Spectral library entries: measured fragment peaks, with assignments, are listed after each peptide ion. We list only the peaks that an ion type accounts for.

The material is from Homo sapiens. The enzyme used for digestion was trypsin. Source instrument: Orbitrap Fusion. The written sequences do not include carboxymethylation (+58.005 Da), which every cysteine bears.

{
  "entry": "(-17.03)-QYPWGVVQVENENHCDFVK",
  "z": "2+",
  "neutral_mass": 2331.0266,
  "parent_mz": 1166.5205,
  "peaks": {"147.112": [74, "y1+"],"228.133": [78, "internal VQ"],"256.146": [84, "internal PW-CO"],"284.140": [239, "internal PW"],"341.162": [356, "internal PWG"],"372.159": [113, "b3+"],"440.234": [128, "internal PWGV"],"530.240": [223, "a4+"],"558.242": [190, "b4+"],"615.260": [999, "b5+"],"669.293": [164, "y5+"],"686.334": [211, "a6+"],"714.326": [388, "b6+"],"809.867": [159, "y13++"],"813.401": [95, "b7+"],"887.913": [99, "y15++"],"1029.477": [137, "y17++"],"1029.972": [192, "y17++ isotope"],"1163.500": [99, "y9+"],"1274.507": [98, "y10-H2O+"],"1292.526": [158, "y10+"],"1618.726": [184, "y13+"]}
}
P(correct): 99%

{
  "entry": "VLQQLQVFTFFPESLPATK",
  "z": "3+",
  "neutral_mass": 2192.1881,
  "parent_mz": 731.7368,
  "peaks": {"120.081": [999, "imm F"],"129.103": [64, "y1-H2O+"],"130.087": [56, "y1-NH3+"],"147.113": [76, "y1+"],"183.150": [168, "internal LP-CO"],"185.165": [94, "a2+"],"199.107": [68, "internal PE-CO"],"211.144": [821, "internal LP"],"213.160": [69, "b2+"],"214.156": [51, "internal LQ-CO"],"227.103": [140, "internal PE"],"228.135": [74, "internal QV"],"242.152": [125, "internal LQ"],"296.126": [71, "internal PES-H2O"],"314.138": [75, "internal PES"],"341.217": [61, "b3+"],"416.253": [593, "y4+"],"421.737": [427, "y8++"],"469.279": [76, "b4+"],"495.269": [76, "y9++"],"498.267": [71, "internal QQLQ"],"582.365": [106, "b5+"],"616.371": [266, "y6+"],"710.422": [180, "b6+"],"745.412": [158, "y7+"],"809.488": [197, "b7+"],"842.466": [968, "y8+"],"989.535": [172, "y9+"],"1040.591": [116, "b9-NH3+"]}
}
P(correct): 99%

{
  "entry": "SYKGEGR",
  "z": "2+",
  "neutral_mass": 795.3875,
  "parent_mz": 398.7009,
  "peaks": {"136.076": [149, "imm Y"],"158.093": [331, "y1-NH3+"],"175.119": [337, "y1+"],"223.108": [969, "a2+"],"232.141": [288, "y2+"],"251.103": [61, "b2+"],"265.141": [204, "y5-NH3++"],"273.655": [150, "y5++"],"355.189": [71, "y6++"],"361.187": [72, "y3+"],"418.208": [999, "y4+"],"546.305": [899, "y5+"]}
}
P(correct): 99%